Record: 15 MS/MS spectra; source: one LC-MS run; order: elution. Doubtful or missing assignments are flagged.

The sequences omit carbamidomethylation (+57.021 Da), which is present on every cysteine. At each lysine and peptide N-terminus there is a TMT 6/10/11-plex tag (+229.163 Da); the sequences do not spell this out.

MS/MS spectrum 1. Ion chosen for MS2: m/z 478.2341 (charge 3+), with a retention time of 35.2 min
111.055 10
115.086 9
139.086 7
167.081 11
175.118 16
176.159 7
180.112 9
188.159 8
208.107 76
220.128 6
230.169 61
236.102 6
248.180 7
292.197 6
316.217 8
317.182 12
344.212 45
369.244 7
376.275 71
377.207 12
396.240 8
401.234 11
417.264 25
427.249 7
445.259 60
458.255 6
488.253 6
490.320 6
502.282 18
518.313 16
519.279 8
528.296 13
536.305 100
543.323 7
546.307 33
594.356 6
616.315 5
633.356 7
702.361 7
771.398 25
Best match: NTTSS[+79.9663]PCK (85%); or NTTS[+79.9663]SPCK (10%)
Too few site-determining ions to place the modification firmly.
Theoretical neutral mass: 1431.6835 Da
Precursor mass error: -2.1 ppm
Bond coverage: 6 of 7
Neutral mass: 1431.680 Da
Peaks accounted for, taking the likeliest candidate: 230.169 cleaved tag | 316.217 a1 | 317.182 y3++ | 344.212 b1 | 376.275 y1 | 417.264 a2 | 427.249 b2-H2O | 445.259 b2 | 518.313 a3 | 519.279 y2-NH3 | 528.296 b3-H2O | 536.305 y2 | 546.307 b3 | 616.315 b4-NH3 | 633.356 y3 | 702.361 b5-H3PO4

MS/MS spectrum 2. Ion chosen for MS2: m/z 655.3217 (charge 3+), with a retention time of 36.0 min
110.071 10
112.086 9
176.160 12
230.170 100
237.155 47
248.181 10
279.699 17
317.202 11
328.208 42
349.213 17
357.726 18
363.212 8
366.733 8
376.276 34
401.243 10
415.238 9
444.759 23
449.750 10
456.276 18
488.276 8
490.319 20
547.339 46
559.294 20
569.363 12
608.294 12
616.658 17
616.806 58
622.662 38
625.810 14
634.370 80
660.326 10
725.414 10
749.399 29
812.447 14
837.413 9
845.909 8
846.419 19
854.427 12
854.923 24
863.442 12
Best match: SRLS[+79.9663]SSSSNDSGNK (90%); or SRLSSS[+79.9663]SSNDSGNK (5%)
Too few site-determining ions to place the modification firmly.
Theoretical neutral mass: 1962.9414 Da
Precursor mass error: +1.0 ppm
Bond coverage: 8 of 13
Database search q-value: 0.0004
Neutral mass: 1962.943 Da
Peaks accounted for, taking the likeliest candidate: 112.086 immonium R-NH3 | 230.170 cleaved tag | 237.155 b2++ | 317.202 b1 | 328.208 b4-H3PO4++ | 376.276 y1 | 415.238 b6-H3PO4++ | 456.276 b2-NH3 | 490.319 y2 | 547.339 y3 | 559.294 b9-H3PO4++ | 569.363 b3-NH3 | 616.806 b10-H3PO4++ | 622.662 prec-H3PO4+++ | 634.370 y4 | 660.326 b11-H3PO4++ | 749.399 y5 | 846.419 y6-NH3 | 863.442 y6

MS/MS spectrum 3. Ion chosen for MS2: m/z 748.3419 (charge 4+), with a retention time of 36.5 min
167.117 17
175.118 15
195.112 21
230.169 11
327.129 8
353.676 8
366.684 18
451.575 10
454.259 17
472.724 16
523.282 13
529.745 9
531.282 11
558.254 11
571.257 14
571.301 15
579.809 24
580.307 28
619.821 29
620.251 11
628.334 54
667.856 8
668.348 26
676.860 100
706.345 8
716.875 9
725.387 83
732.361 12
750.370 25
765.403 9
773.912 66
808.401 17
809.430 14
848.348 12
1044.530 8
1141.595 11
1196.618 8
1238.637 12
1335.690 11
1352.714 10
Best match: SHS[+79.9663]GTS[+79.9663]PDNTAPPPPPPRPQPSHSR (45%); or S[+79.9663]HSGTS[+79.9663]PDNTAPPPPPPRPQPSHSR (20%); or SHSGT[+79.9663]S[+79.9663]PDNTAPPPPPPRPQPSHSR (10%); or SHS[+79.9663]GT[+79.9663]SPDNTAPPPPPPRPQPSHSR (10%)
Too few site-determining ions to place the modification firmly.
Neutral mass: 2989.338 Da
Peaks accounted for, taking the likeliest candidate: 167.117 int(PP-CO) | 175.118 y1 | 195.112 int(PP) | 230.169 cleaved tag | 327.129 int(PDN) | 451.575 y12+++ | 454.259 b2 | 523.282 b3-H3PO4 | 531.282 y9++ | 579.809 y10++ | 580.307 b4-H3PO4 | 619.821 y11-NH3++ | 628.334 y11++ | 667.856 y12-H2O++ | 668.348 y12-NH3++ | 676.860 y12++ | 716.875 y13-NH3++ | 725.387 y13++ | 765.403 y14-NH3++ | 773.912 y14++ | 808.401 y7 | 809.430 y15++ | 848.348 b6-H3PO4 | 1044.530 y9-NH3 | 1238.637 y11-NH3 | 1335.690 y12-NH3 | 1352.714 y12

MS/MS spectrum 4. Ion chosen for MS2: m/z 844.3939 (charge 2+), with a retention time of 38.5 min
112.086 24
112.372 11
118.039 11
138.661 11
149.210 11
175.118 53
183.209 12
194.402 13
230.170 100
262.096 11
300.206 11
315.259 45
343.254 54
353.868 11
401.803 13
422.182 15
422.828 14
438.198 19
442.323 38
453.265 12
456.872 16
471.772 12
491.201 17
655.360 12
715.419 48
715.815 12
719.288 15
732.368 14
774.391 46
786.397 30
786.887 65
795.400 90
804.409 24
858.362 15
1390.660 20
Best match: LVTGDRNNS[+79.9663]SCR (95%)
Theoretical neutral mass: 1686.7712 Da
Precursor mass error: +1.2 ppm
Bond coverage: 5 of 11
Neutral mass: 1686.773 Da
Peaks accounted for: 112.086 immonium R-NH3 | 175.118 y1 | 230.170 cleaved tag | 315.259 a1 | 343.254 b1 | 422.182 y3 | 438.198 y7-H3PO4++ | 442.323 b2 | 491.201 y4-H3PO4 | 715.419 b5 | 719.288 y6-H3PO4 | 795.400 prec-H3PO4++

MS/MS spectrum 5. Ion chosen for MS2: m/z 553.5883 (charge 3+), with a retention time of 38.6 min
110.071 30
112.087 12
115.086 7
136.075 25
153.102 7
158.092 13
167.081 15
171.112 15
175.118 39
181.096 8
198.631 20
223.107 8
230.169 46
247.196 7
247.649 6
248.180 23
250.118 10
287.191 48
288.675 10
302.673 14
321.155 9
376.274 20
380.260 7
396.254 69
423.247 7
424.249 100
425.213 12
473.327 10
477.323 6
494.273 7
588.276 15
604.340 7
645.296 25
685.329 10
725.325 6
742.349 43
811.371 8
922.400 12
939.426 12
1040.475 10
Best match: GHPTQS[+79.9663]PGYSYR (80%); or GHPT[+79.9663]QSPGYSYR (20%)
Too few site-determining ions to place the modification firmly.
Neutral mass: 1657.743 Da
Peaks accounted for, taking the likeliest candidate: 110.071 immonium H | 112.087 immonium R-NH3 | 136.075 immonium Y | 158.092 y1-NH3 | 175.118 y1 | 230.169 cleaved tag | 287.191 b1 | 302.673 b4-H2O++ | 321.155 y2-NH3 | 396.254 a2 | 424.249 b2 | 425.213 y3 | 588.276 y4 | 604.340 b4-H2O | 645.296 y5 | 725.325 y6-NH3 | 742.349 y6 | 811.371 y7-H3PO4 | 939.426 y8-H3PO4 | 1040.475 y9-H3PO4

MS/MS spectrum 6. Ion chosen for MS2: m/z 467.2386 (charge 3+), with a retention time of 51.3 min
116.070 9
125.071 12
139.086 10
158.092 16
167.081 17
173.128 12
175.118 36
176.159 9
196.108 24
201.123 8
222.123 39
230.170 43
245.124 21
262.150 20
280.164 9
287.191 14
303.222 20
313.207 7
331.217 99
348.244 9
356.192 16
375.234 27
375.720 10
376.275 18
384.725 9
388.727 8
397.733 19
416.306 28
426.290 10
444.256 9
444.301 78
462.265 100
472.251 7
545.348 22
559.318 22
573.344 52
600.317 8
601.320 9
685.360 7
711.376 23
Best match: TIETS[+79.9663]PSLSR (90%); or TIET[+79.9663]SPSLSR (5%)
Too few site-determining ions to place the modification firmly.
Theoretical neutral mass: 1398.6959 Da
Precursor mass error: -1.4 ppm
Bond coverage: 8 of 9
Neutral mass: 1398.694 Da
Peaks accounted for, taking the likeliest candidate: 158.092 y1-NH3 | 173.128 int(SL-CO) | 175.118 y1 | 201.123 int(SL) | 230.170 cleaved tag | 245.124 y2-NH3 | 262.150 y2 | 280.164 y5++ | 303.222 a1 | 331.217 b1 | 375.234 y3 | 416.306 a2 | 426.290 b2-H2O | 444.256 y4-H2O | 444.301 b2 | 462.265 y4 | 545.348 a3 | 559.318 y5 | 573.344 b3

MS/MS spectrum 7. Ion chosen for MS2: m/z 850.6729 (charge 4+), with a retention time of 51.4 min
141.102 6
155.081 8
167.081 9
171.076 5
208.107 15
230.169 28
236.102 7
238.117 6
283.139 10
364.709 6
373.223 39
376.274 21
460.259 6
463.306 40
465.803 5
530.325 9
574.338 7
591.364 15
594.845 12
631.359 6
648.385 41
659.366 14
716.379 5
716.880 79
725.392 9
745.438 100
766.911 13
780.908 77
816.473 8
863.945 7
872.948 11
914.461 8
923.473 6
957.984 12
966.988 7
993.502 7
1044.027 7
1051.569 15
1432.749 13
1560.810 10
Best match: TEIKEEEDQPSTS[+79.9663]ATQSSPAPGQSK (40%); or TEIKEEEDQPS[+79.9663]TSATQSSPAPGQSK (25%); or TEIKEEEDQPST[+79.9663]SATQSSPAPGQSK (15%); or TEIKEEEDQPSTSATQSS[+79.9663]PAPGQSK (10%)
Too few site-determining ions to place the modification firmly.
Neutral mass: 3398.662 Da
Peaks accounted for, taking the likeliest candidate: 155.081 int(PG) | 230.169 cleaved tag | 283.139 int(PGQ) | 364.709 y5-NH3++ | 373.223 y5++ | 376.274 y1 | 460.259 b2 | 463.306 y2 | 465.803 b4++ | 530.325 b5++ | 574.338 y3-NH3 | 591.364 y3 | 594.845 b6++ | 631.359 y4-NH3 | 648.385 y4 | 659.366 b7++ | 716.880 b8++ | 745.438 y5 | 780.908 b9++ | 816.473 y6 | 863.945 b11-H2O++ | 872.948 b11++ | 914.461 b12-H2O++ | 923.473 b12++ | 957.984 b13-H3PO4++ | 993.502 b14-H3PO4++ | 1044.027 b15-H3PO4++ | 1432.749 b8 | 1560.810 b9

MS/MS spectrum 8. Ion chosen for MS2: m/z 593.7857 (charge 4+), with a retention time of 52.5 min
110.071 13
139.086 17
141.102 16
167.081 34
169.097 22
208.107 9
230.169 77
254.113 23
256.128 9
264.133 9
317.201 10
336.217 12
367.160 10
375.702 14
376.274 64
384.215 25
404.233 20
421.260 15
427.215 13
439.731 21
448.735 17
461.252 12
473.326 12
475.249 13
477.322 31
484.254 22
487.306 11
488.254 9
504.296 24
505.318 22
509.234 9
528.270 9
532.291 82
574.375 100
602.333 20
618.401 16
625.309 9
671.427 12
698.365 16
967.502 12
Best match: SSQPS[+79.9663]PTAVPASDS[+79.9663]PPTK (70%); or SSQPS[+79.9663]PTAVPAS[+79.9663]DSPPTK (20%)
Too few site-determining ions to place the modification firmly.
Neutral mass: 2371.114 Da
Peaks accounted for, taking the likeliest candidate: 141.102 int(PA-CO) | 169.097 int(PA) | 230.169 cleaved tag | 256.128 int(PAS) | 317.201 b1 | 336.217 y4++ | 376.274 y1 | 404.233 b2 | 477.322 y2 | 504.296 a3 | 532.291 b3 | 574.375 y3 | 671.427 y4 | 698.365 b5-H3PO4 | 967.502 b8-H3PO4

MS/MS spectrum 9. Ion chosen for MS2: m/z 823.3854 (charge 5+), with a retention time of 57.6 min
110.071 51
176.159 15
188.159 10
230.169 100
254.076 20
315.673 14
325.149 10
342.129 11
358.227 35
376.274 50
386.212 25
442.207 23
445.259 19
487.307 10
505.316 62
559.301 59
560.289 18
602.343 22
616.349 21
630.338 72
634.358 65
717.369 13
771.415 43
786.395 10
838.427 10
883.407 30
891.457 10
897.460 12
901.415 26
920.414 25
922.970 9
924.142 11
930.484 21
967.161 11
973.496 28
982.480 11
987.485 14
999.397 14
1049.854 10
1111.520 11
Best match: QSNASS[+79.9663]DVEVEEKETS[+79.9663]VSKEDTDHEEK (40%); or QSNASS[+79.9663]DVEVEEKET[+79.9663]SVSKEDTDHEEK (35%); or QSNASS[+79.9663]DVEVEEKETSVS[+79.9663]KEDTDHEEK (10%)
Too few site-determining ions to place the modification firmly.
Neutral mass: 4111.891 Da
Peaks accounted for, taking the likeliest candidate: 110.071 immonium H | 230.169 cleaved tag | 358.227 b1 | 376.274 y1 | 386.212 y4++ | 445.259 b2 | 487.307 y2-H2O | 505.316 y2 | 559.301 b3 | 602.343 a4 | 616.349 y3-H2O | 630.338 b4 | 634.358 y3 | 717.369 b5 | 771.415 y4 | 786.395 b6-H3PO4 | 838.427 y10++ | 901.415 b7-H3PO4 | 987.485 y6 | 999.397 b7

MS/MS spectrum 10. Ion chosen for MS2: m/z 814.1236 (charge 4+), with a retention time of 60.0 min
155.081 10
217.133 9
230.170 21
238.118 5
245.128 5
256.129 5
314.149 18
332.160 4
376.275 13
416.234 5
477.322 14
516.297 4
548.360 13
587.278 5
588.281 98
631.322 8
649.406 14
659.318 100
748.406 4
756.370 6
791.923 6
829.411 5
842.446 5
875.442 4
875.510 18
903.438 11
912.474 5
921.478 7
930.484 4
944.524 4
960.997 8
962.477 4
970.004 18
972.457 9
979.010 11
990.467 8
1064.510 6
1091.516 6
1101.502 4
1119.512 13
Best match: GEGDAPFSEPGTTS[+79.9663]TQRPSS[+79.9663]PETATK (20%); or GEGDAPFSEPGTTSTQRPS[+79.9663]S[+79.9663]PETATK (20%); or GEGDAPFSEPGTT[+79.9663]STQRPSS[+79.9663]PETATK (15%); or GEGDAPFSEPGT[+79.9663]TSTQRPSS[+79.9663]PETATK (15%)
Too few site-determining ions to place the modification firmly.
Neutral mass: 3252.465 Da
Peaks accounted for, taking the likeliest candidate: 155.081 int(PG) | 217.133 int(PF-CO) | 230.170 cleaved tag | 238.118 int(PGT-H2O) | 245.128 int(PF) | 256.129 int(PGT) | 314.149 int(PFS-H2O) | 332.160 int(PFS) | 376.275 y1 | 416.234 b2 | 477.322 y2 | 548.360 y3 | 588.281 b4 | 631.322 a5 | 649.406 y4 | 659.318 b5 | 756.370 b6 | 875.442 a7 | 903.438 b7 | 944.524 y7-H3PO4 | 962.477 a8 | 972.457 b8-H2O | 990.467 b8 | 1091.516 a9 | 1101.502 b9-H2O | 1119.512 b9

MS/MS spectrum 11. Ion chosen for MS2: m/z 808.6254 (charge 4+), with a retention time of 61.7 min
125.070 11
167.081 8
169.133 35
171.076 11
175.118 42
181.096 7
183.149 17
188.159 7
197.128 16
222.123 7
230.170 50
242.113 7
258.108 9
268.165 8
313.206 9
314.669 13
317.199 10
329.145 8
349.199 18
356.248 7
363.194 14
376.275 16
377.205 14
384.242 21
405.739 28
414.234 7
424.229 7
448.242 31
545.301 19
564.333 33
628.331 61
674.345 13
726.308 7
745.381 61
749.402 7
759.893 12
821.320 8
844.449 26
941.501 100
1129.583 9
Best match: M[+15.9949]APT[+79.9663]PIPTRS[+79.9663]PSDSSTASTPVAEQIER (35%); or M[+15.9949]APT[+79.9663]PIPTRSPSDS[+79.9663]STASTPVAEQIER (10%); or M[+15.9949]APT[+79.9663]PIPTRSPSDSS[+79.9663]TASTPVAEQIER (10%); or M[+15.9949]APT[+79.9663]PIPTRSPS[+79.9663]DSSTASTPVAEQIER (10%)
Too few site-determining ions to place the modification firmly.
Neutral mass: 3230.472 Da
Peaks accounted for, taking the likeliest candidate: 169.133 int(PV-CO) | 175.118 y1 | 197.128 int(PV) | 230.170 cleaved tag | 258.108 int(EQ) | 268.165 int(PVA) | 329.145 int(AEQ) | 377.205 b1 | 384.242 b2-CH4SO | 448.242 b2 | 628.331 b4-H3PO4 | 674.345 y5 | 726.308 b4 | 745.381 y6 | 844.449 y7 | 941.501 y8 | 1129.583 y10

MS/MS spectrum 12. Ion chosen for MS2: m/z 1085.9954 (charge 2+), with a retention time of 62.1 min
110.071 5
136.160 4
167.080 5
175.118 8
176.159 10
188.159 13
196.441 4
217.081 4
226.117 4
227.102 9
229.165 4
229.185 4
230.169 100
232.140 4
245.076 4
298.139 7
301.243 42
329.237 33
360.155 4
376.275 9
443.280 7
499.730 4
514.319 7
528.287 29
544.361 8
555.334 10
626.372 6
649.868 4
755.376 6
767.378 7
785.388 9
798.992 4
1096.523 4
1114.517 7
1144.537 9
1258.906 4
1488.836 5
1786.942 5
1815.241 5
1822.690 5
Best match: VPEASSEPFDTSS[+79.9663]PQAGR (65%); or VPEASSEPFDT[+79.9663]SSPQAGR (15%); or VPEASSEPFDTS[+79.9663]SPQAGR (10%)
Too few site-determining ions to place the modification firmly.
Neutral mass: 2169.976 Da
Peaks accounted for, taking the likeliest candidate: 175.118 y1 | 230.169 cleaved tag | 232.140 y2 | 298.139 int(PEA) | 301.243 a1 | 329.237 b1 | 360.155 int(PFD) | 528.287 y5 | 555.334 b3 | 626.372 b4 | 785.388 y8-H3PO4 | 1144.537 y11-H3PO4

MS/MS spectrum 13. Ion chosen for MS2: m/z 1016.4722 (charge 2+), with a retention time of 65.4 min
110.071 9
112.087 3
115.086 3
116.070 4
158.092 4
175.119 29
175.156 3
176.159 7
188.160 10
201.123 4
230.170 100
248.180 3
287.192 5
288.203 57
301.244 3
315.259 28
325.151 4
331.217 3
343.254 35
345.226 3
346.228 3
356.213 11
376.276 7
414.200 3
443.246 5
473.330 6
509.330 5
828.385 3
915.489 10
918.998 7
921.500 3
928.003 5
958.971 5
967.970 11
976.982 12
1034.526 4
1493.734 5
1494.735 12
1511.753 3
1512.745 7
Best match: LPS[+79.9663]GSGAAS[+79.9663]PTGSAVDIR (65%); or LPSGS[+79.9663]GAAS[+79.9663]PTGSAVDIR (15%); or LPS[+79.9663]GS[+79.9663]GAASPTGSAVDIR (10%)
Too few site-determining ions to place the modification firmly.
Neutral mass: 2030.930 Da
Peaks accounted for, taking the likeliest candidate: 112.087 immonium R-NH3 | 158.092 y1-NH3 | 175.119 y1 | 230.170 cleaved tag | 288.203 y2 | 315.259 a1 | 343.254 b1 | 414.200 int(PTGSA) | 509.330 b3-H3PO4 | 915.489 y9

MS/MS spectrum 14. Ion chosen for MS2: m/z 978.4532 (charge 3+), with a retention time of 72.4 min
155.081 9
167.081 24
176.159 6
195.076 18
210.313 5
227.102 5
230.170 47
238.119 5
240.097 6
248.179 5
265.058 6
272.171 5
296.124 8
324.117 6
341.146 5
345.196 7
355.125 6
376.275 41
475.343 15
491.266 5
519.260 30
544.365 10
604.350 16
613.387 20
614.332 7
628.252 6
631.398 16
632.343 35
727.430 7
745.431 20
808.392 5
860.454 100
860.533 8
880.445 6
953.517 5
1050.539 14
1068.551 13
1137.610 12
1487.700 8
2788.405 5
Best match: DSSIIDPGTEQDLPS[+79.9663]PENSS[+79.9663]VK (80%); or DSSIIDPGTEQDLPS[+79.9663]PENS[+79.9663]SVK (5%)
Too few site-determining ions to place the modification firmly.
Neutral mass: 2932.338 Da
Peaks accounted for, taking the likeliest candidate: 155.081 int(PG) | 227.102 int(PE) | 230.170 cleaved tag | 265.058 int(PS[+79.9663]) | 341.146 int(PEN) | 345.196 b1 | 376.275 y1 | 475.343 y2 | 491.266 a3 | 519.260 b3 | 544.365 y3-H3PO4 | 604.350 a4 | 614.332 b4-H2O | 628.252 int(PGTEQD) | 631.398 y4-H3PO4 | 632.343 b4 | 745.431 b5 | 860.454 b6 | 1487.700 b12

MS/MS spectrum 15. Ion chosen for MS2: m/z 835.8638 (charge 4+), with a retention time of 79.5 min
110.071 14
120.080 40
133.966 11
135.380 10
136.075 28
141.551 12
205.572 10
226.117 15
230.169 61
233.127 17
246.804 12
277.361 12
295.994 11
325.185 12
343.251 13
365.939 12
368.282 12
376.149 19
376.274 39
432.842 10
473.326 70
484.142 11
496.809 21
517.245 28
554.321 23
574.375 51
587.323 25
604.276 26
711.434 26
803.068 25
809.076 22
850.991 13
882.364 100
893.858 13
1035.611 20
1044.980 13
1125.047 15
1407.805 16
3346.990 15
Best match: DGDSYDPYDFS[+79.9663]DTEEEMPQVHTPK (40%); or DGDSYDPYDFSDT[+79.9663]EEEMPQVHTPK (25%); or DGDSYDPY[+79.9663]DFSDTEEEMPQVHTPK (20%)
Too few site-determining ions to place the modification firmly.
Neutral mass: 3339.426 Da
Peaks accounted for, taking the likeliest candidate: 110.071 immonium H | 120.080 immonium F | 136.075 immonium Y | 226.117 int(PQ) | 230.169 cleaved tag | 325.185 int(PQV) | 376.149 int(YDP) | 376.274 y1 | 473.326 y2 | 517.245 b3 | 574.375 y3 | 604.276 b4 | 711.434 y4 | 882.364 b6 | 1035.611 y7

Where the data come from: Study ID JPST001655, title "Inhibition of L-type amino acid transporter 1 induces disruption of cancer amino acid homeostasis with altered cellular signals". Organism: Homo sapiens. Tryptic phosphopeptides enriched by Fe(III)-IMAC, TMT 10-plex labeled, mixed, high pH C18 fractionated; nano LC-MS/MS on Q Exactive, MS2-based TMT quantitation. The sample: material: biliary tract cancer cells; strain: KKU-055; time: 30 min; extract: Fe(III)-IMAC phosphopeptide enrichment. The proteins were cleaved with trypsin. The spectra were recorded on Q Exactive.